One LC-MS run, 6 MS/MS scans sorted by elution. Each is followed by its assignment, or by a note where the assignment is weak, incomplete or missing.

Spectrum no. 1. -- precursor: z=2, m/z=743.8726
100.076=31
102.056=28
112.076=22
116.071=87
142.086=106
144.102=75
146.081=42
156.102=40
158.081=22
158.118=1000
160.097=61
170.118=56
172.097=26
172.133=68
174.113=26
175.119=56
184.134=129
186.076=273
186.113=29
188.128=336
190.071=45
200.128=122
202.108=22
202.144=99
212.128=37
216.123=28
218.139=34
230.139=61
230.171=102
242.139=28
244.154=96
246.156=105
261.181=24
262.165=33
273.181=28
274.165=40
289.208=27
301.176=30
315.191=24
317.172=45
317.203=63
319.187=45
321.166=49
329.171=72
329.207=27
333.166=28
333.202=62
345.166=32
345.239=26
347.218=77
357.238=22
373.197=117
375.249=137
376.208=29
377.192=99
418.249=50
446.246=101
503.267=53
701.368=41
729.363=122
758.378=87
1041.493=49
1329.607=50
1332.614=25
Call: (tmt)-SEGPEPTQGEAR, probability 75%
Identified fragments:
100.076=31 (unassigned)
102.056=28 (immonium E)
112.076=22 (unassigned)
116.071=87 (unassigned)
142.086=106 (unassigned)
144.102=75 (unassigned)
146.081=42 (unassigned)
156.102=40 (unassigned)
158.081=22 (unassigned)
158.118=1000 (unassigned)
160.097=61 (unassigned)
170.118=56 (unassigned)
172.097=26 (unassigned)
172.133=68 (unassigned)
174.113=26 (unassigned)
175.119=56 (y1)
184.134=129 (unassigned)
186.076=273 (unassigned)
186.113=29 (unassigned)
188.128=336 (unassigned)
190.071=45 (unassigned)
200.128=122 (unassigned)
202.108=22 (unassigned)
202.144=99 (unassigned)
212.128=37 (unassigned)
216.123=28 (unassigned)
218.139=34 (unassigned)
230.139=61 (unassigned)
230.171=102 (whole tag)
242.139=28 (unassigned)
244.154=96 (unassigned)
246.156=105 (y2)
261.181=24 (unassigned)
262.165=33 (unassigned)
273.181=28 (unassigned)
274.165=40 (unassigned)
289.208=27 (a1)
301.176=30 (unassigned)
315.191=24 (unassigned)
317.172=45 (unassigned)
317.203=63 (b1)
319.187=45 (unassigned)
321.166=49 (unassigned)
329.171=72 (unassigned)
329.207=27 (unassigned)
333.166=28 (unassigned)
333.202=62 (unassigned)
345.166=32 (unassigned)
345.239=26 (unassigned)
347.218=77 (unassigned)
357.238=22 (unassigned)
373.197=117 (unassigned)
375.249=137 (unassigned)
376.208=29 (unassigned)
377.192=99 (unassigned)
418.249=50 (a2)
446.246=101 (b2)
503.267=53 (b3)
701.368=41 (a5)
729.363=122 (b5)
758.378=87 (y7)
1041.493=49 (y10)
1329.607=50 (unassigned)
1332.614=25 (unassigned)

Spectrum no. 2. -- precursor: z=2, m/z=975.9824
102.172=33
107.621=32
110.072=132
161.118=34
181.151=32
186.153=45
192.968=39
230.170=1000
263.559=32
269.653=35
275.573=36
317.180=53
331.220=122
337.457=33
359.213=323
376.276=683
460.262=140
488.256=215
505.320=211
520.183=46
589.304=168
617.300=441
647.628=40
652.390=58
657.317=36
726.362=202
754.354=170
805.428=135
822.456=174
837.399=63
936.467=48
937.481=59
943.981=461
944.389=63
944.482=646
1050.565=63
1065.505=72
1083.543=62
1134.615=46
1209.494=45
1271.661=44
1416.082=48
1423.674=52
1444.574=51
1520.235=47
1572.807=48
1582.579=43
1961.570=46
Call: (tmt)-EEEHM(ox)IDW(diox)VEK(tmt), probability 90%
Mass error: +2.9 ppm | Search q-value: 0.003
Identified fragments:
102.172=33 (unassigned)
107.621=32 (unassigned)
110.072=132 (immonium H)
161.118=34 (unassigned)
181.151=32 (unassigned)
186.153=45 (unassigned)
192.968=39 (unassigned)
230.170=1000 (whole tag)
263.559=32 (unassigned)
269.653=35 (unassigned)
275.573=36 (unassigned)
317.180=53 (unassigned)
331.220=122 (a1)
337.457=33 (unassigned)
359.213=323 (b1)
376.276=683 (y1)
460.262=140 (a2)
488.256=215 (b2)
505.320=211 (y2)
520.183=46 (unassigned)
589.304=168 (a3)
617.300=441 (b3)
647.628=40 (unassigned)
652.390=58 (unassigned)
657.317=36 (unassigned)
726.362=202 (a4)
754.354=170 (b4)
805.428=135 (y4-NH3)
822.456=174 (y4)
837.399=63 (b5-CH4SO)
936.467=48 (unassigned)
937.481=59 (y5)
943.981=461 (parent-CH4SO++)
944.389=63 (unassigned)
944.482=646 (parent-CH4SO++ isotope)
1050.565=63 (y6)
1065.505=72 (b7-CH4SO)
1083.543=62 (unassigned)
1134.615=46 (unassigned)
1209.494=45 (unassigned)
1271.661=44 (unassigned)
1416.082=48 (unassigned)
1423.674=52 (unassigned)
1444.574=51 (unassigned)
1520.235=47 (unassigned)
1572.807=48 (unassigned)
1582.579=43 (unassigned)
1961.570=46 (unassigned)

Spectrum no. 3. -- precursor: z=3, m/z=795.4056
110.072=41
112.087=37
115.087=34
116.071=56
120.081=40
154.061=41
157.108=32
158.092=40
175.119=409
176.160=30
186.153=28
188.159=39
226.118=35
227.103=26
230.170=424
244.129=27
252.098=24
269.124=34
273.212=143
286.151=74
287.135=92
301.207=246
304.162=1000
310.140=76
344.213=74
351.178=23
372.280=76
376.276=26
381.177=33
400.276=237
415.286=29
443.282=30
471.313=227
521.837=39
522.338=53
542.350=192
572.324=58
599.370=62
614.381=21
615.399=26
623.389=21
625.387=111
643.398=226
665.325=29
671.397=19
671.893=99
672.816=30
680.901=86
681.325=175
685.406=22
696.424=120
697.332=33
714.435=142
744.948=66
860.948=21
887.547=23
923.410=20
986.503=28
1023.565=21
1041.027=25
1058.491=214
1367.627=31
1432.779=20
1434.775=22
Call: (tmt)-AVAATAPPDAPNREEVFDER, probability 99%
Mass error: -0.9 ppm | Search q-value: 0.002
Identified fragments:
110.072=41 (unassigned)
112.087=37 (immonium R-NH3)
115.087=34 (unassigned)
116.071=56 (unassigned)
120.081=40 (immonium F)
154.061=41 (unassigned)
157.108=32 (y1-H2O)
158.092=40 (y1-NH3)
175.119=409 (y1)
176.160=30 (unassigned)
186.153=28 (unassigned)
188.159=39 (unassigned)
226.118=35 (internal AAT-H2O)
227.103=26 (unassigned)
230.170=424 (whole tag)
244.129=27 (internal AAT)
252.098=24 (unassigned)
269.124=34 (unassigned)
273.212=143 (a1)
286.151=74 (y2-H2O)
287.135=92 (y2-NH3)
301.207=246 (b1)
304.162=1000 (y2)
310.140=76 (internal PPD)
344.213=74 (unassigned)
351.178=23 (unassigned)
372.280=76 (a2)
376.276=26 (unassigned)
381.177=33 (internal APPD)
400.276=237 (b2)
415.286=29 (unassigned)
443.282=30 (unassigned)
471.313=227 (b3)
521.837=39 (unassigned)
522.338=53 (unassigned)
542.350=192 (b4)
572.324=58 (unassigned)
599.370=62 (unassigned)
614.381=21 (unassigned)
615.399=26 (a5)
623.389=21 (unassigned)
625.387=111 (b5-H2O)
643.398=226 (b5)
665.325=29 (y5)
671.397=19 (unassigned)
671.893=99 (unassigned)
672.816=30 (y11-NH3++)
680.901=86 (unassigned)
681.325=175 (y11++)
685.406=22 (unassigned)
696.424=120 (b6-H2O)
697.332=33 (unassigned)
714.435=142 (b6)
744.948=66 (unassigned)
860.948=21 (unassigned)
887.547=23 (unassigned)
923.410=20 (y7)
986.503=28 (unassigned)
1023.565=21 (b9)
1041.027=25 (b18++)
1058.491=214 (unassigned)
1367.627=31 (unassigned)
1432.779=20 (unassigned)
1434.775=22 (unassigned)

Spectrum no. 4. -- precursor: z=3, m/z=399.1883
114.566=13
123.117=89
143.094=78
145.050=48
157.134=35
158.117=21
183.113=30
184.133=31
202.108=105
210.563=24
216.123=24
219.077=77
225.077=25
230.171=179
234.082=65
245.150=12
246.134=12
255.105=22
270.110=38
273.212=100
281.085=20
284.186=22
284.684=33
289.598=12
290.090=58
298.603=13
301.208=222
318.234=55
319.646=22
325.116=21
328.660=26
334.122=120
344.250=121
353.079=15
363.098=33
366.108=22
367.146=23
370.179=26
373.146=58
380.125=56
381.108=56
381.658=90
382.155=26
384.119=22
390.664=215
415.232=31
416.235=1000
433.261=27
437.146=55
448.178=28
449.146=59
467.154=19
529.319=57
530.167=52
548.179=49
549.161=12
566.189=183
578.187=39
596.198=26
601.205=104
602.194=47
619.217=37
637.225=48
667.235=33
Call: none found

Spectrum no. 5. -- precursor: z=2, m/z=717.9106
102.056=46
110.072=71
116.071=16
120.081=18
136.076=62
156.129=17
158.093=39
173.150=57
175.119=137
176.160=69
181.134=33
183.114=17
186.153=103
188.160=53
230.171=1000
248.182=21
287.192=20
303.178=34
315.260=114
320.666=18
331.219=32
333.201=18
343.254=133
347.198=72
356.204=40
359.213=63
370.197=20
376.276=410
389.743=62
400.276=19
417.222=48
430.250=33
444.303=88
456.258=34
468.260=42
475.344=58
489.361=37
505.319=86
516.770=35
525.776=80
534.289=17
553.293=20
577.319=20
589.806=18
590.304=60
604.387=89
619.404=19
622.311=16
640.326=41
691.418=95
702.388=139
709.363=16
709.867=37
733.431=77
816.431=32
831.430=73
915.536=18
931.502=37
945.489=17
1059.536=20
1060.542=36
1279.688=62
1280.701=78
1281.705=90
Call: (tmt)-LTE(me)DEVEK(tmt), probability 70%; (tmt)-LTED(me)EVEK(tmt), probability 20%
Same sequence; the site is what is uncertain.
Identified fragments (first sequence):
102.056=46 (immonium E)
110.072=71 (unassigned)
116.071=16 (unassigned)
120.081=18 (unassigned)
136.076=62 (unassigned)
156.129=17 (unassigned)
158.093=39 (unassigned)
173.150=57 (unassigned)
175.119=137 (unassigned)
176.160=69 (unassigned)
181.134=33 (unassigned)
183.114=17 (unassigned)
186.153=103 (unassigned)
188.160=53 (unassigned)
230.171=1000 (whole tag)
248.182=21 (unassigned)
287.192=20 (unassigned)
303.178=34 (unassigned)
315.260=114 (a1)
320.666=18 (unassigned)
331.219=32 (unassigned)
333.201=18 (unassigned)
343.254=133 (b1)
347.198=72 (unassigned)
356.204=40 (unassigned)
359.213=63 (unassigned)
370.197=20 (unassigned)
376.276=410 (y1)
389.743=62 (unassigned)
400.276=19 (unassigned)
417.222=48 (unassigned)
430.250=33 (unassigned)
444.303=88 (b2)
456.258=34 (unassigned)
468.260=42 (unassigned)
475.344=58 (unassigned)
489.361=37 (unassigned)
505.319=86 (y2)
516.770=35 (unassigned)
525.776=80 (unassigned)
534.289=17 (unassigned)
553.293=20 (unassigned)
577.319=20 (unassigned)
589.806=18 (unassigned)
590.304=60 (unassigned)
604.387=89 (y3)
619.404=19 (unassigned)
622.311=16 (unassigned)
640.326=41 (unassigned)
691.418=95 (unassigned)
702.388=139 (b4)
709.363=16 (unassigned)
709.867=37 (unassigned)
733.431=77 (y4)
816.431=32 (unassigned)
831.430=73 (b5)
915.536=18 (unassigned)
931.502=37 (unassigned)
945.489=17 (unassigned)
1059.536=20 (b7)
1060.542=36 (unassigned)
1279.688=62 (unassigned)
1280.701=78 (unassigned)
1281.705=90 (unassigned)

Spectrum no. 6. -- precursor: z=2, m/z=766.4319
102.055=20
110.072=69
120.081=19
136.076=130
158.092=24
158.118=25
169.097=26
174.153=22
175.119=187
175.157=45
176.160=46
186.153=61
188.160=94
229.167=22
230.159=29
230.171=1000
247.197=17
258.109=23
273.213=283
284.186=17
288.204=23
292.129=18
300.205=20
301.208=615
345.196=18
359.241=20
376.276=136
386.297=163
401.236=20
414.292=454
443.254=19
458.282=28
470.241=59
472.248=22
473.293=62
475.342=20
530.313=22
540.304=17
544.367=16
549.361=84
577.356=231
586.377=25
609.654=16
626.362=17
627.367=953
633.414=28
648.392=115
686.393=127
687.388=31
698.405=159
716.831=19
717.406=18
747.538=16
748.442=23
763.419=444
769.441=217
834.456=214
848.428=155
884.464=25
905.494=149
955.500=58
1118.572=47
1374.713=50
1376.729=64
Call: (tmt)-ALYADAAPGD(-h2o)K(tmt), probability 90%
Mass error: +2.9 ppm | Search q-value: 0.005
Identified fragments:
102.055=20 (unassigned)
110.072=69 (unassigned)
120.081=19 (unassigned)
136.076=130 (immonium Y)
158.092=24 (unassigned)
158.118=25 (unassigned)
169.097=26 (internal AP)
174.153=22 (unassigned)
175.119=187 (unassigned)
175.157=45 (unassigned)
176.160=46 (unassigned)
186.153=61 (unassigned)
188.160=94 (unassigned)
229.167=22 (unassigned)
230.159=29 (unassigned)
230.171=1000 (whole tag)
247.197=17 (unassigned)
258.109=23 (internal ADA)
273.213=283 (a1)
284.186=17 (unassigned)
288.204=23 (unassigned)
292.129=18 (unassigned)
300.205=20 (unassigned)
301.208=615 (b1)
345.196=18 (unassigned)
359.241=20 (unassigned)
376.276=136 (y1)
386.297=163 (a2)
401.236=20 (unassigned)
414.292=454 (b2)
443.254=19 (unassigned)
458.282=28 (unassigned)
470.241=59 (unassigned)
472.248=22 (unassigned)
473.293=62 (y2)
475.342=20 (unassigned)
530.313=22 (y3)
540.304=17 (unassigned)
544.367=16 (unassigned)
549.361=84 (a3)
577.356=231 (b3)
586.377=25 (unassigned)
609.654=16 (unassigned)
626.362=17 (unassigned)
627.367=953 (y4)
633.414=28 (unassigned)
648.392=115 (b4)
686.393=127 (unassigned)
687.388=31 (unassigned)
698.405=159 (y5)
716.831=19 (unassigned)
717.406=18 (unassigned)
747.538=16 (unassigned)
748.442=23 (unassigned)
763.419=444 (b5)
769.441=217 (y6)
834.456=214 (b6)
848.428=155 (unassigned)
884.464=25 (y7)
905.494=149 (b7)
955.500=58 (y8)
1118.572=47 (y9)
1374.713=50 (unassigned)
1376.729=64 (unassigned)

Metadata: The biological material was derived from Mus musculus. Experimental condition: strain: C57BL/6 background; material: tibialis anterior muscle; health: mixed: healthy and Duchenne muscular dystrophy models; time: 80 weeks of age; multiplexed genotypes: wild type, mdx, mdx52 (3 mice each); fraction: IEF fraction 30. Enzyme: trypsin. MS2 spectra: HCD, acquired on Q Exactive.